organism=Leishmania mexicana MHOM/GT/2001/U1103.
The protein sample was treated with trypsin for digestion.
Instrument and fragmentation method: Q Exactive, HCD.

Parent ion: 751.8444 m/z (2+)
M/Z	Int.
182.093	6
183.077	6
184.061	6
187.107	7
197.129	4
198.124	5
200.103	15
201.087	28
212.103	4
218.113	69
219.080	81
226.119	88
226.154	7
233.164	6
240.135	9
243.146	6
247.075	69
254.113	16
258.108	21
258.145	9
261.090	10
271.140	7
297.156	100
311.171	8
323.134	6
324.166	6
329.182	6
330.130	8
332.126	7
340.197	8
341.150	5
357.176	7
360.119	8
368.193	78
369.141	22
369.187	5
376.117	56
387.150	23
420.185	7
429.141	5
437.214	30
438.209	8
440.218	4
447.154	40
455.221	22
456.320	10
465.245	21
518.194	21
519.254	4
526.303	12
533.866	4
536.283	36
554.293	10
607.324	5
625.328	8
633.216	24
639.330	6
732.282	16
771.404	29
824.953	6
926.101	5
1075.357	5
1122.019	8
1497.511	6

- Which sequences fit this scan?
  DMEAADVPQAASVAQ
Estimated probability: 99%
Competing matches: nothing close

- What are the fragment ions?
  200.10 y2-18 | 201.09 y2-17 | 218.11 y2 | 219.08 a2 | 240.14 int(ASV-18) | 247.08 b2 | 258.11 int(AAD) | 258.15 int(ASV) | 271.14 int(QAA) | 297.16 int(PQA) | 329.18 int(AASV) | 332.13 int(MEA) | 357.18 int(AADV) | 368.19 int(PQAA) | 376.12 b3 | 387.15 int(EAAD) | 429.14 b4-18 | 447.15 b4 | 455.22 int(PQAAS) | 518.19 b5 | 554.29 int(PQAASV) | 633.22 b6 | 732.28 b7 | 771.40 y8

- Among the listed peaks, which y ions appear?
  y2 and y8.

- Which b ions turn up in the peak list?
  b2, b3, b4, b5, b6 and b7.

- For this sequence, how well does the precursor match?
  +1.6 ppm, based on a calculated m/z of 751.8432.